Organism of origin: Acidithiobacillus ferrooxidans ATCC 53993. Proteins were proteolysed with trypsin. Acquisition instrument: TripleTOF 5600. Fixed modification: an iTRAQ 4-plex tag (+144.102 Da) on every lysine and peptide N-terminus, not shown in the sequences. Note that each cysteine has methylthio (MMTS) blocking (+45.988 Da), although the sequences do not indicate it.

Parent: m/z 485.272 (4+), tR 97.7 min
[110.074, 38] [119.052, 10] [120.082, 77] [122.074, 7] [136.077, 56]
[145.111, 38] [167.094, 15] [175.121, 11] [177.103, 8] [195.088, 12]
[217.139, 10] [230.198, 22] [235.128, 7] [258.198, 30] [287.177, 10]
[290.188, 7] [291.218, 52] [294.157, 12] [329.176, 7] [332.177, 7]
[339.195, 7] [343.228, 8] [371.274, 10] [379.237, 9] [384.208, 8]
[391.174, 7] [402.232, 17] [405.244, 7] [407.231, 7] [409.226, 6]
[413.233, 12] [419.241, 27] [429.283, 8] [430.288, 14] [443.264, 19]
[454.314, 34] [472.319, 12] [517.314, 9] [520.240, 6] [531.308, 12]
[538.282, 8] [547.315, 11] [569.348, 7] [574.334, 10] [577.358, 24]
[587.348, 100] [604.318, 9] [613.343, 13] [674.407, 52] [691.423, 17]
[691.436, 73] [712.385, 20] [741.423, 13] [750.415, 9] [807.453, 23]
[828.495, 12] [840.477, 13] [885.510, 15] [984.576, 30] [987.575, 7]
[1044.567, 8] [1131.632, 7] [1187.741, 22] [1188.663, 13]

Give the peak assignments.
291.218 (y1 +K), 691.436 (y4 +PFR), 828.495 (y5 +H), 885.510 (y6 +G), 443.264 (y6^2+), 984.576 (y7 +V), 1131.632 (y8 +F), 1188.663 (y9 +G), 258.198 (b1 +I), 371.274 (b2 +L), 472.319 (b3 +T), 587.348 (b4 +D), 750.415 (b5 +Y), 807.453 (b6 +G), 430.288 (y2-17), 577.358 (y3-17), 674.407 (y4-17), 454.314 (b3-18), 569.348 (b4-18), 230.198 (a1), 195.088 (int GH), 294.157 (int VGH), 110.074 (immonium H), 120.082 (immonium F), 136.077 (immonium Y)

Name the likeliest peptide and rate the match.
ILTDYGFVGHPFRK, confident

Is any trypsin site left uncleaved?
Cleavage was missed after R13, for a total of 1.

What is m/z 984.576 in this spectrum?
The signal at m/z 984.576 is annotated y7: the last 7 residues (VGHPFRK), charge 1+.

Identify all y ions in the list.
y1, y4, y5, y6, y7, y8 and y9.

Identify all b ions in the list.
b1, b2, b3, b4, b5 and b6.